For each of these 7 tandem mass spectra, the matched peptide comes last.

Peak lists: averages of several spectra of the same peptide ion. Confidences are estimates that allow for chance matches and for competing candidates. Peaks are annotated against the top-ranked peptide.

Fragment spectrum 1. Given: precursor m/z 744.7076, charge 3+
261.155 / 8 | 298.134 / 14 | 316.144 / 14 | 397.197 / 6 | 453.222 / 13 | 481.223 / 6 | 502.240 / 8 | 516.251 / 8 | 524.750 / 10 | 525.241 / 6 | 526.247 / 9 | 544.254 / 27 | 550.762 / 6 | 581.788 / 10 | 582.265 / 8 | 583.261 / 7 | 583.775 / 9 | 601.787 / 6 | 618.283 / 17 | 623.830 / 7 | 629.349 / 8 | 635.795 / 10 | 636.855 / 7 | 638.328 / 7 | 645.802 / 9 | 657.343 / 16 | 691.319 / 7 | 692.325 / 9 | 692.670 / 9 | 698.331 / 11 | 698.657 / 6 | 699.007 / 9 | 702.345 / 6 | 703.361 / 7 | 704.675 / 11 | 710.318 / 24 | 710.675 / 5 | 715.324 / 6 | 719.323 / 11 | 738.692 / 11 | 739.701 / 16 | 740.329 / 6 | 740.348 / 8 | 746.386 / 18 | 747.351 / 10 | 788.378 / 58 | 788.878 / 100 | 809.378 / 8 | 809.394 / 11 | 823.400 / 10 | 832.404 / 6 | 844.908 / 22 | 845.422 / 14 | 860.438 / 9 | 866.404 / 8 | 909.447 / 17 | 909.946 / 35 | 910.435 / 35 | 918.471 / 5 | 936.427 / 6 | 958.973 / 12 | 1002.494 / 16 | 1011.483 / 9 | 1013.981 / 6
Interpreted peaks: y11++ (691.319); y13++ (788.378); y14++ (844.908); y15++ (909.447); y16++ (958.973); y17++ (1002.494); b3 (316.144); b5 (544.254); b6 (657.343); b3-H2O (298.134); b4-H2O (397.197); b5-H2O (526.247); a5 (516.251); a6 (629.349); precursor-H2O+++ (738.692); y13++ isotope (788.878); y14++ isotope (845.422); y15++ isotope (909.946); y15++ 2nd isotope (910.435)
ID: LDSVELPPWAENHVDFVHK (0.90)
Mods: none | Monoisotopic mass: 2231.1011 Da | Bond coverage: 6 of 18

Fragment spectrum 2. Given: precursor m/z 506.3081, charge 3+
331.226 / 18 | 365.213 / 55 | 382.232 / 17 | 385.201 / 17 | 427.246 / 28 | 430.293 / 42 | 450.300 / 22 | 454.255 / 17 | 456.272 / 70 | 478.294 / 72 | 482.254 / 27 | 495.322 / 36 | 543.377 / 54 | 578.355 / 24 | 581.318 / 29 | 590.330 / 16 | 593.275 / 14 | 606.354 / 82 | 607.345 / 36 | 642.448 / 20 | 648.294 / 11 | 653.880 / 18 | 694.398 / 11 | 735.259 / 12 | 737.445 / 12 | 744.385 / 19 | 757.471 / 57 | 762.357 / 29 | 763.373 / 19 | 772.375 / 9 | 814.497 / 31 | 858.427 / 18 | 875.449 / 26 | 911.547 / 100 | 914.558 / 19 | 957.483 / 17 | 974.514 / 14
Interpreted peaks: y3 (331.226); y4 (430.293); y5 (543.377); y6 (642.448); y7 (757.471); y8 (814.497); y9 (911.547); y9++ (456.272); y13++ (653.880); b4 (365.213); b5 (478.294); b6 (606.354); b9 (875.449); b10 (974.514); b9-NH3 (858.427); b10-NH3 (957.483); a5 (450.300); a6 (578.355); internal GDVI (385.201); internal DVIV (427.246); internal PGDVI (482.254); internal PGDVIV (581.318)
ID: IPPGIQPGDVIVLAK (0.99)
Mods: none | Monoisotopic mass: 1515.9025 Da | Bond coverage: 10 of 14

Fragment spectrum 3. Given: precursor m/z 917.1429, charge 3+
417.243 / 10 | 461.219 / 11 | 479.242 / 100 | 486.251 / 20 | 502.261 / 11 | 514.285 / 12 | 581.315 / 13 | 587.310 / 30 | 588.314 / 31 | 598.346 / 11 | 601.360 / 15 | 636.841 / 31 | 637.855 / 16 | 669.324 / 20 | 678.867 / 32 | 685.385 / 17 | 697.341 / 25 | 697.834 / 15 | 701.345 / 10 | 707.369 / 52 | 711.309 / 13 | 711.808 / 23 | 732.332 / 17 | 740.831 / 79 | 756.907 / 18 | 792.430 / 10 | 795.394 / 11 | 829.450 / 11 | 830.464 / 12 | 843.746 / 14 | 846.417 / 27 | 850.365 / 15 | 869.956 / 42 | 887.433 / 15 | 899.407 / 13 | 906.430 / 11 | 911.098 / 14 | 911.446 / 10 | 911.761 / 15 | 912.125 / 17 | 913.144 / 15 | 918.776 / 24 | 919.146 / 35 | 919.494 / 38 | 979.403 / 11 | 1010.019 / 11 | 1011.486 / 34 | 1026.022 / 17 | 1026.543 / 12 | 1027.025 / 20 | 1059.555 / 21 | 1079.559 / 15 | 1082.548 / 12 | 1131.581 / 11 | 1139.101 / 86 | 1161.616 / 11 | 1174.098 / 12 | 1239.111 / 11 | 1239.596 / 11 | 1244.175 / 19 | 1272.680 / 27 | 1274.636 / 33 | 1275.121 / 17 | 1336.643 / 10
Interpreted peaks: y5 (601.360); y9 (1059.555); y12++ (678.867); y13++ (707.369); y14++ (756.907); y16++ (869.956); b4 (486.251); b9 (1011.486); b12 (1336.643); b13++ (697.341); b15++ (795.394); b17-H2O++ (887.433); precursor-NH3+++ (911.446); b13++ isotope (697.834)
ID: KEEVPEGELPEVGPVTTEDIELALR (0.90)
Mods: none | Monoisotopic mass: 2748.4069 Da | Bond coverage: 8 of 24

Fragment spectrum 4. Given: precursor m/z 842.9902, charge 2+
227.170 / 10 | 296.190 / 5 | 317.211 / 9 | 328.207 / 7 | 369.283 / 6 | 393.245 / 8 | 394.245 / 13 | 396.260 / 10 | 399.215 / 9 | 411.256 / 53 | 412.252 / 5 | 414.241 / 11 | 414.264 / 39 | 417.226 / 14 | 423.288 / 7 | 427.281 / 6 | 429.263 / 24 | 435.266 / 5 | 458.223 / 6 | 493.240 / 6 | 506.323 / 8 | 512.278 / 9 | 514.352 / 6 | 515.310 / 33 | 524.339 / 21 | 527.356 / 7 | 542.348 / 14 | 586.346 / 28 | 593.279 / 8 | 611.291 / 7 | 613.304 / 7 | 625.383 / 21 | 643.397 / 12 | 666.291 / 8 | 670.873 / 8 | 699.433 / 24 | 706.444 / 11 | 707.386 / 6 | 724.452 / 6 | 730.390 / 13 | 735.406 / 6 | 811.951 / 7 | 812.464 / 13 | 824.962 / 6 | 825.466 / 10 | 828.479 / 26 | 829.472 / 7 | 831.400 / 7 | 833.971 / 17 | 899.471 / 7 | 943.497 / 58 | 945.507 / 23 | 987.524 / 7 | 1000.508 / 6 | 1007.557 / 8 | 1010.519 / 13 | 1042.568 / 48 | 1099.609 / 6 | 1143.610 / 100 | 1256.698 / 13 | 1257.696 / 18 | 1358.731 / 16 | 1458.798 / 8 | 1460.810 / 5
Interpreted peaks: y3 (317.211); y4 (414.264); y5 (515.310); y6 (586.346); y7 (699.433); y8 (828.479); y9 (943.497); y10 (1042.568); y11 (1143.610); y12 (1256.698); y14 (1458.798); b2 (227.170); b4 (429.263); b5 (542.348); b6 (643.397); b10 (1099.609); y4-H2O (396.260); y13-NH3++ (670.873); b4-H2O (411.256); b5-H2O (524.339); b6-H2O (625.383); b7-H2O (724.452); a5 (514.352); precursor-H2O++ (833.971); internal TTIT (417.226); b4-H2O isotope (412.252); y8 isotope (829.472); y12 isotope (1257.696)
ID: IITTITVDEIATPGLK (0.99)
Mods: none | Monoisotopic mass: 1683.9659 Da | Bond coverage: 11 of 15

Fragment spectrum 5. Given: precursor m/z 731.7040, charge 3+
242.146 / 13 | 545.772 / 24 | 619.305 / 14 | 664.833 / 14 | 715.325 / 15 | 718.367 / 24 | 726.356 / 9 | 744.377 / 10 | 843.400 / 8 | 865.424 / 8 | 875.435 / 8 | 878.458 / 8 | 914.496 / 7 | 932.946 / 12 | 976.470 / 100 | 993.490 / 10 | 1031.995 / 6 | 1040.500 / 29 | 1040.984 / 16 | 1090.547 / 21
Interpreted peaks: y5 (619.305); y6 (718.367); y7 (865.424); y8 (993.490); y9 (1090.547); y9++ (545.772); y12++ (744.377); y14++ (875.435); y15++ (932.946); y16++ (976.470); y17++ (1040.500); b2 (242.146); b7 (843.400); b11++ (664.833); y17-NH3++ (1031.995)
ID: IQSDYVHLFPQFVDDITR (0.99)
Mods: none | Monoisotopic mass: 2192.0902 Da | Bond coverage: 11 of 17

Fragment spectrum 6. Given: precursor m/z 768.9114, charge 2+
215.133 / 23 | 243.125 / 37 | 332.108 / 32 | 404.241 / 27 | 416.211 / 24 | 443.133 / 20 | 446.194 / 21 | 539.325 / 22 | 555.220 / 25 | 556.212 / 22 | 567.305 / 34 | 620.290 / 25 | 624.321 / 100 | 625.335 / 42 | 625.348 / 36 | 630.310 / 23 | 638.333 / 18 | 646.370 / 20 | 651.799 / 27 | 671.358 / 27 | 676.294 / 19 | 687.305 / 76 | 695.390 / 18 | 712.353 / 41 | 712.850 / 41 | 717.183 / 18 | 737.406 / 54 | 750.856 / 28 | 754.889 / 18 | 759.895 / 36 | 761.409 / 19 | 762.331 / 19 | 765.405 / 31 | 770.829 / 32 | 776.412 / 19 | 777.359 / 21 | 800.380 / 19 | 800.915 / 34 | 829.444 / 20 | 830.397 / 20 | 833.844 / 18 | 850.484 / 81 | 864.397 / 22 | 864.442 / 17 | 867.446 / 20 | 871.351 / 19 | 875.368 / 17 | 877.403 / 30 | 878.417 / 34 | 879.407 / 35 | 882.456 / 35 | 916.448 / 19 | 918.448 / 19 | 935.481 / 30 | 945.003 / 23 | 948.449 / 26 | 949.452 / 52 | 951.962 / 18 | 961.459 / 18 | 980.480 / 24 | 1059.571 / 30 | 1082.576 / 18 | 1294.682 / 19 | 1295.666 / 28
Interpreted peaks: y4 (404.241); y5 (567.305); y6 (624.321); y7 (737.406); y8 (850.484); y12 (1294.682); y13++ (712.353); b2 (243.125); b6 (687.305); b7 (800.380); b5-H2O (556.212); a2 (215.133); precursor-H2O++ (759.895); y6 isotope (625.335); y13++ isotope (712.850); y12 isotope (1295.666)
ID: LEN(deam)DTIILGYISGK (0.99)
Mods: deamidation on N3 | Monoisotopic mass: 1535.8083 Da | Bond coverage: 7 of 13

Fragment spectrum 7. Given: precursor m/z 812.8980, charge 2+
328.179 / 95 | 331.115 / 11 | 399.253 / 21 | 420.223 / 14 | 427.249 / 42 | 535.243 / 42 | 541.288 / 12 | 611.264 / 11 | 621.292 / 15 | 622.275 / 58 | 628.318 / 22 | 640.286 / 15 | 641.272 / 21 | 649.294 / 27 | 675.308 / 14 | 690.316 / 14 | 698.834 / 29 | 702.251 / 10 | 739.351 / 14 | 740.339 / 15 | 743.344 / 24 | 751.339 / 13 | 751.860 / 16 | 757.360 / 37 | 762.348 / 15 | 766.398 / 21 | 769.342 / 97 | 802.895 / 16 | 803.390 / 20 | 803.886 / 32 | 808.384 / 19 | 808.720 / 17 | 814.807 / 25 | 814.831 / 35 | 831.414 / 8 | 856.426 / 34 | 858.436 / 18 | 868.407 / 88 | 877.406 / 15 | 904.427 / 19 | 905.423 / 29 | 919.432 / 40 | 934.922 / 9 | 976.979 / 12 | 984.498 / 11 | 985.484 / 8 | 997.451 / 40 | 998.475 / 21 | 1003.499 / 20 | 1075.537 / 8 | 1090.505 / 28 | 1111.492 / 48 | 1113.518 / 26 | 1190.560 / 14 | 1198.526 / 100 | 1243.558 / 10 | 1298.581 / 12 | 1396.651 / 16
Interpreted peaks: y3 (420.223); y4 (535.243); y5 (622.275); y6 (769.342); y7 (868.407); y8 (997.451); y9 (1111.492); y10 (1198.526); y11++ (649.294); y12 (1396.651); y12++ (698.834); b3 (328.179); b4 (427.249); b6 (628.318); b7 (757.360); b8 (856.426); b9 (1003.499); y6-H2O (751.339); y11-H2O++ (640.286); y12-NH3++ (690.316); b7-H2O (739.351); b7-NH3 (740.339); b9-H2O (985.484); a4 (399.253); precursor-H2O++ (803.886); internal SNE (331.115)
ID: LDVVSNEVFSN(deam)C(cam)LK (0.99)
Mods: deamidation on N11 and carbamidomethylation on C12 | Monoisotopic mass: 1623.7814 Da | Bond coverage: 10 of 13

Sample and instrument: The biological material was derived from Zea mays. MS/MS fragmentation: CID.